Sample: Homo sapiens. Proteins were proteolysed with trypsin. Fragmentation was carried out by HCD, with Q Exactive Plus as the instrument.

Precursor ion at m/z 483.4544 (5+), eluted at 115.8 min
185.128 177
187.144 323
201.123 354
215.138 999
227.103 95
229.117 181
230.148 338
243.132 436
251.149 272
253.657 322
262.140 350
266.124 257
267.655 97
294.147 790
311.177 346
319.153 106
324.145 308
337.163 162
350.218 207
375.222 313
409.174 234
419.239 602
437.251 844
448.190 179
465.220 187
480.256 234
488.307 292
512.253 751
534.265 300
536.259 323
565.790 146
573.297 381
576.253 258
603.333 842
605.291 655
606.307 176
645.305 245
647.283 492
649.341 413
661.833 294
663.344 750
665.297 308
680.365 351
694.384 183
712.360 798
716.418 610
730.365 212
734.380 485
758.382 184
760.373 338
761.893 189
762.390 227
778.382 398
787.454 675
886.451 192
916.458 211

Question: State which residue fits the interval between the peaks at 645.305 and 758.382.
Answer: They sit 113.077 apart, and that matches leucine or isoleucine (L/I) (residue mass 113.084).

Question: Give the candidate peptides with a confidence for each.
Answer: {"LEAQHQALVTLWHQLHVDM[Oxidation]K": "secure, 99%"}

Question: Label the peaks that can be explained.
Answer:
* 215.138 = a2
* 230.148 = y2-64
* 243.132 = b2
* 294.147 = y2
* 337.163 = int AQH
* 409.174 = y3
* 465.220 = int AQHQ
* 480.256 = y8-64^2+
* 512.253 = y8^2+
* 573.297 = y9-64^2+
* 605.291 = y9^2+
* 645.305 = y5
* 661.833 = y10^2+
* 694.384 = y6-64
* 712.360 = y11^2+
* 758.382 = y6
* 760.373 = b7-18
* 761.893 = y12^2+
* 762.390 = y12^2+ isotope
* 778.382 = b7
* 886.451 = y7
Looks chimeric with: HLVSPEALDLLDK (3+, m/z 483.94): b2 251.149, y2 262.140, b3 350.218, y3 375.222, b4 437.251, y4 488.307, y5 603.333, b6 663.344, y6 716.418, b7 734.380, y7 787.454